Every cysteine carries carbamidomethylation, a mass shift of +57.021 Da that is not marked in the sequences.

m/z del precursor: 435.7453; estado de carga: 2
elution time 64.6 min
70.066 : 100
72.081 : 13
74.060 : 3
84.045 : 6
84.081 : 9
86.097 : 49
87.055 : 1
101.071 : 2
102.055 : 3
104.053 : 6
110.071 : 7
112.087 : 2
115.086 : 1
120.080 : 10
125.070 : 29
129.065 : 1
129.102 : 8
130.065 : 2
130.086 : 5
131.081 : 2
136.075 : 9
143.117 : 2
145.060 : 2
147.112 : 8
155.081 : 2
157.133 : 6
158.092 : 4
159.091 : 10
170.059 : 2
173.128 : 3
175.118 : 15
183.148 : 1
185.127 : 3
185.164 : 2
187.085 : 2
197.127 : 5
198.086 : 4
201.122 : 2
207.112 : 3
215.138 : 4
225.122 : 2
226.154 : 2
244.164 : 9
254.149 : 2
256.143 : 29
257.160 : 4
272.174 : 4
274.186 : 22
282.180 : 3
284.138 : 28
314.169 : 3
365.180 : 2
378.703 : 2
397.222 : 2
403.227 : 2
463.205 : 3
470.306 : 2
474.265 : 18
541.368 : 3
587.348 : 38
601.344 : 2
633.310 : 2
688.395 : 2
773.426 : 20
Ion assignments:
175.12: y1 +R
274.19: y2 +V
403.23: y3 +E
474.27: y4 +A
587.35: y5 +I
773.43: y6 +W
284.14: b2 +PW
397.22: b3 +I
158.09: y1-17
257.16: y2-17
378.70: y6-17^2
256.14: a2
157.13: int(IA-28)
185.13: int(IA)
314.17: int(IAE)
70.07: imm. P
72.08: imm. V
84.05: imm. E-18
86.10: imm. L/I
102.06: imm. E
112.09: imm. R-17
159.09: imm. W
Suggested sequence: PWIAEVR [very strong, 99%]
Mods: none | Monoisotopic mass: 869.4759 Da | Mass error: +0.1 ppm | Share of listed intensity explained: 68% | Backbone bonds with an ion: 6 of 6 | Source protein: Zinc finger protein 185 with LIM domain (znf185, A0A671VRK1)

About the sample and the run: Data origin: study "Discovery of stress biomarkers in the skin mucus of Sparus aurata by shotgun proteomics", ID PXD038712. Derived from Sparus aurata. Recorded for this sample: material: skin mucus; treatment: hypoxia. Cleaved with trypsin. Recorded on Q Exactive.